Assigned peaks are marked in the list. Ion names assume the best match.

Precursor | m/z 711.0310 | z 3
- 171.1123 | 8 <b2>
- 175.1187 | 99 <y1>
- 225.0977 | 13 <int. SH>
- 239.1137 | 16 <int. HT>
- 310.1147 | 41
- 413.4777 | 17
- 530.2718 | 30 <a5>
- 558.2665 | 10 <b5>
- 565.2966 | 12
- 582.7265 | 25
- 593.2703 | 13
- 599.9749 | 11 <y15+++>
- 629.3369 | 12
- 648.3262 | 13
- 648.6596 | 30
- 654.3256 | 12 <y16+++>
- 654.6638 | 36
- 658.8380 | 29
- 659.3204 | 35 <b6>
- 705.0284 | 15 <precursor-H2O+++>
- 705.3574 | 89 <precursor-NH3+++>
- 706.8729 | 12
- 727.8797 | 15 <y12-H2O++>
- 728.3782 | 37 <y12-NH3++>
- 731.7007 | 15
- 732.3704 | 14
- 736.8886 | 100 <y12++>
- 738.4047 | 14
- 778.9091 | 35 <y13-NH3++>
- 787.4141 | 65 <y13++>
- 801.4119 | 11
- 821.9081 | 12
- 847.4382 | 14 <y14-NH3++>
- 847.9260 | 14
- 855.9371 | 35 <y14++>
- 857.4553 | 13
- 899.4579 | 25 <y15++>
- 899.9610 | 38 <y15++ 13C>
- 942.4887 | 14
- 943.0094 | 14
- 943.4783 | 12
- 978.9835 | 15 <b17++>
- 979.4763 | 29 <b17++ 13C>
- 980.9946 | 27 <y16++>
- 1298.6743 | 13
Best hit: GIYSHTPVSQGRPEQYRR, 0.90
Modifications: none
Elemental formula: C92H143N31O28
Theoretical neutral mass: 2130.0719 Da
Mass error: -0.3 ppm
Matched intensity: 67%
Protein: Tubulointerstitial nephritis antigen-like (Tinagl1, Q99JR5)
Position in protein: 378-395
Protein's organism: Mus musculus
Observed mass: 2130.071 Da
Residues the ladder does not order: G1-I2, P7-R17

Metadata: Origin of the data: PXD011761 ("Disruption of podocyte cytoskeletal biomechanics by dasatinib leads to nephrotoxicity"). The sample was obtained from Mus musculus. Sample details: strain: conditionally immortalized mouse podocyte line; material: differentiated podocytes (cultured cells); treatment: dasatinib; dose: 2 µM; time: 1 h treatment; extract: phosphotyrosine immunoprecipitation, in-gel trypsin digest. Protease used: trypsin. The spectra were recorded on Q Exactive.